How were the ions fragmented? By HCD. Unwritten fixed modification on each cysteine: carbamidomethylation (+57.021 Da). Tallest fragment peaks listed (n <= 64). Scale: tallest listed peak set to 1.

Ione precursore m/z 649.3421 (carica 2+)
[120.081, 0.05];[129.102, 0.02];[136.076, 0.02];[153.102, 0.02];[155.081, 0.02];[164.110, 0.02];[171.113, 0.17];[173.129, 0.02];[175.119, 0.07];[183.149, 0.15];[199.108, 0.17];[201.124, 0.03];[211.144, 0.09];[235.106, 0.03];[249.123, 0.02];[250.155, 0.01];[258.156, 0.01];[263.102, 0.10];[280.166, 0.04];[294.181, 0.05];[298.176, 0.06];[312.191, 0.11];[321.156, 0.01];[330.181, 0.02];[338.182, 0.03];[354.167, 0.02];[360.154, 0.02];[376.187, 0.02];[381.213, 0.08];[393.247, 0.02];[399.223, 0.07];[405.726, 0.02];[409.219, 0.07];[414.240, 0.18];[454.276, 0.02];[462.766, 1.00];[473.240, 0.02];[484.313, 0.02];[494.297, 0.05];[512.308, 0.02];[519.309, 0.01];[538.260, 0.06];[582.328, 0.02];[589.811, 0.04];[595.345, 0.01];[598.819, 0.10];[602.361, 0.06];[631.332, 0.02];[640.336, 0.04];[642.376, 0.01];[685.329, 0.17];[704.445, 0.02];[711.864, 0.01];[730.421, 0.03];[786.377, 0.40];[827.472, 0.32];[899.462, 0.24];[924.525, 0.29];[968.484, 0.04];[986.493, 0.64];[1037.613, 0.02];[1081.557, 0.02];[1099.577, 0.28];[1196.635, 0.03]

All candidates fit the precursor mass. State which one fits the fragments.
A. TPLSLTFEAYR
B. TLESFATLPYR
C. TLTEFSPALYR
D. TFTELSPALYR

A

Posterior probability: 0.99
Fragment ions: 175.119 [y1 +R]; 338.182 [y2 +Y]; 409.219 [y3 +A]; 538.260 [y4 +E]; 685.329 [y5 +F]; 786.377 [y6 +T]; 899.462 [y7 +L]; 986.493 [y8 +S]; 1099.577 [y9 +L]; 1196.635 [y10 +P]; 598.819 [y10 2+]; 199.108 [b2 +TP]; 312.191 [b3 +L]; 399.223 [b4 +S]; 512.308 [b5 +L]; 321.156 [y2-NH3]; 968.484 [y8-H2O]; 1081.557 [y9-H2O]; 589.811 [y10-H2O 2+]; 294.181 [b3-H2O]; 381.213 [b4-H2O]; 494.297 [b5-H2O]; 595.345 [b6-H2O]; 171.113 [a2]; 484.313 [a5]; 640.336 [prec-H2O 2+]; 173.129 [LS-CO internal]; 183.149 [PL-CO internal]; 201.124 [LS internal]; 211.144 [PL internal]; 235.106 [AY internal]; 249.123 [TF internal]; 280.166 [PLS-H2O internal]; 298.176 [PLS internal]; 120.081 [immonium F]; 136.076 [immonium Y]